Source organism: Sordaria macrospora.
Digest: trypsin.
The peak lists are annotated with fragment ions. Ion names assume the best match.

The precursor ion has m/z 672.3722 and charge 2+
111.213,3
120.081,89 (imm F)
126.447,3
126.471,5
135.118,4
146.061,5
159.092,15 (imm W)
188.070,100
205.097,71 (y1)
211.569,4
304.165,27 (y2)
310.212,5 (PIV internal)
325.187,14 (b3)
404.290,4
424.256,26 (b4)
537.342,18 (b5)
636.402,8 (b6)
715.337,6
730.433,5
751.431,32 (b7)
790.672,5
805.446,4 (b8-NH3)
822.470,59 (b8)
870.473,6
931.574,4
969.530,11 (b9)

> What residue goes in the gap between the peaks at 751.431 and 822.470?
The spacing of 71.039 matches alanine (A), whose residue mass is 71.037.

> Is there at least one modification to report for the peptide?
No, nothing to report.

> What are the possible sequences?
1) NPIVIVDAFAVW, probability 99%

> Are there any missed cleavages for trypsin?
Zero missed sites.

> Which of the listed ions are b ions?
b3, b4, b5, b6, b7, b8 and b9.

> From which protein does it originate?
Thioredoxin domain-containing protein (SMACR_04684, A0A8S8ZNI7), residues 56 to 67.